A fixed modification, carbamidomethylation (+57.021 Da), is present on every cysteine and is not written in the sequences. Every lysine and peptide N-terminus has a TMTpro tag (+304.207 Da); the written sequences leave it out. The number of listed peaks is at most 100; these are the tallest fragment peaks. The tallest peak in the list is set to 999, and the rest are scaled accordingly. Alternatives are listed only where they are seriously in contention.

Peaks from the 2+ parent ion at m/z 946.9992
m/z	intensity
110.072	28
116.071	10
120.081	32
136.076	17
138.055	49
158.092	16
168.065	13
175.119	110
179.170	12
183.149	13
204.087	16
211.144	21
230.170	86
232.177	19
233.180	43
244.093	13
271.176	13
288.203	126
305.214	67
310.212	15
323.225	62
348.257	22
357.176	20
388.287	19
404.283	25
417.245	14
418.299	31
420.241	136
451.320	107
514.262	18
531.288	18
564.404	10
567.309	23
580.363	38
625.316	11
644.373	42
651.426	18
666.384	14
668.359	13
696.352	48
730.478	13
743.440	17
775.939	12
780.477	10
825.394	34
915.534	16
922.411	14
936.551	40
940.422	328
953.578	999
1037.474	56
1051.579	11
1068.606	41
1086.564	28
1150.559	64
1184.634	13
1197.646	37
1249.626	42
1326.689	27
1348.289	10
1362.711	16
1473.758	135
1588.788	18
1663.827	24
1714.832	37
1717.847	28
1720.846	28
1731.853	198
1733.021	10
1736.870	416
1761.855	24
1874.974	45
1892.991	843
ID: DFEEDPLVLNEIR (confidence 0.99)
Elemental formula: C78[13C]7H134N18[15N]2O28
Precursor mass error: -0.7 ppm
Matched intensity: 69%
Cleavages seen: 12 of 12
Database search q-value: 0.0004
Residues the ladder does not order: none
Fragment ions: {"953.578": "y8", "1892.991": "p", "940.422": "b5", "420.241": "b1", "1473.758": "y12", "288.203": "y2", "175.119": "y1", "305.214": "tag ion", "1150.559": "b7", "1037.474": "b6", "696.352": "b3", "1249.626": "b8", "644.373": "y5", "1068.606": "y9", "936.551": "y8-NH3", "1197.646": "y10", "825.394": "b4", "120.081": "Imm-F", "1326.689": "y11", "567.309": "b2", "211.144": "int PL", "357.176": "int LNE", "514.262": "y4-NH3", "531.288": "y4", "743.440": "y6", "158.092": "y1-NH3", "1362.711": "b9", "310.212": "int PLV", "922.411": "b5-H2O", "666.384": "int PLVLNE", "417.245": "y3", "668.359": "a3", "271.176": "y2-NH3", "183.149": "int PL-CO", "244.093": "int NE", "1051.579": "y9-NH3"}

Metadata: The sample under study is from Python bivittatus. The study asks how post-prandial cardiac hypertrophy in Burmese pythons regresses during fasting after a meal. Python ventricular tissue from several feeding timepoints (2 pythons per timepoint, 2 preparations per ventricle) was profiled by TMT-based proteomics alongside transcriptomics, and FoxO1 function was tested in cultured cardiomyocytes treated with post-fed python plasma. Sample details: material: heart ventricle tissue; mixed: pooled feeding timepoints (TMT multiplex). Digestion was done with trypsin. Data were collected on Q Exactive HF-X. Multiply charged fragments may be listed at their singly charged m/z, since the data were charge-deconvoluted.